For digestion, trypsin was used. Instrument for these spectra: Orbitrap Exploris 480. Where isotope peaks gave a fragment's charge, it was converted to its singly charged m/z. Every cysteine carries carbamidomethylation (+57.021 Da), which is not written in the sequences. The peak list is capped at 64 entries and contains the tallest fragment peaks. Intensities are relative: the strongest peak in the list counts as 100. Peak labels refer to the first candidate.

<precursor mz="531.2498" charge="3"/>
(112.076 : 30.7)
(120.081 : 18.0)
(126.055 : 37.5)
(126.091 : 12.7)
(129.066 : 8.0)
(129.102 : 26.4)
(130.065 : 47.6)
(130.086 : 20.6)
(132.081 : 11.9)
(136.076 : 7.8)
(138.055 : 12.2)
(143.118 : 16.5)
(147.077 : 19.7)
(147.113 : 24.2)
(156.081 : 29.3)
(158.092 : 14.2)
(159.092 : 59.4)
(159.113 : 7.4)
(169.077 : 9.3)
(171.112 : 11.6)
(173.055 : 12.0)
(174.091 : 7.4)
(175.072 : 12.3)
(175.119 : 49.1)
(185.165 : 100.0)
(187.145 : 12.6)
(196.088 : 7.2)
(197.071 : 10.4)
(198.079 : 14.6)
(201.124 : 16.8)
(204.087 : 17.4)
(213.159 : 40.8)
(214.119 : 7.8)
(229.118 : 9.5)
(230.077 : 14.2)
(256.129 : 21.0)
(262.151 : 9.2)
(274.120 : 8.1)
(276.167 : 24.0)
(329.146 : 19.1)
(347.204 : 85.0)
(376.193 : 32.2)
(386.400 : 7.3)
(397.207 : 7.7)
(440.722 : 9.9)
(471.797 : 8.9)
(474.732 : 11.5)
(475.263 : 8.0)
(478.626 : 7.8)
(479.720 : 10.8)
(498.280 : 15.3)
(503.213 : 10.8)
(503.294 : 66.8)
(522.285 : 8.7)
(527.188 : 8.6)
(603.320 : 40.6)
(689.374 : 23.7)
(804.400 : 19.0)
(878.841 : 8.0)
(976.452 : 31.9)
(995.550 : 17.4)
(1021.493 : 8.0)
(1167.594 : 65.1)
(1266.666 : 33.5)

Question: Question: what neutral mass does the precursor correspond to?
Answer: The expression (m/z − 1.00728) × 3 evaluates to 1590.728 Da.

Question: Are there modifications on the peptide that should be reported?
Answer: Yes, list formylation on K11.

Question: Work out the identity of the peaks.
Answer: 147.08 = a_2+, 158.09 = y_1-NH3+, 159.09 = imm W, 175.07 = b_2+, 175.12 = y_1+, 256.13 = b_3-H2O+, 276.17 = y_2+, 329.15 = int VND, 347.20 = y_3+, 479.72 = y_8-H2O++, 503.21 = b_5+, 503.29 = y_4+, 689.37 = y_5+, 804.40 = y_6+, 976.45 = y_8+

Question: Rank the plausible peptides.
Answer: SSVNDIGDDWK[Formyl]ATR
Confidence: very likely

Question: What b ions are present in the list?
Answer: b2 and b5.

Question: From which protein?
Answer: Avidin (AVD, P02701, Gallus gallus), residues 125 to 138.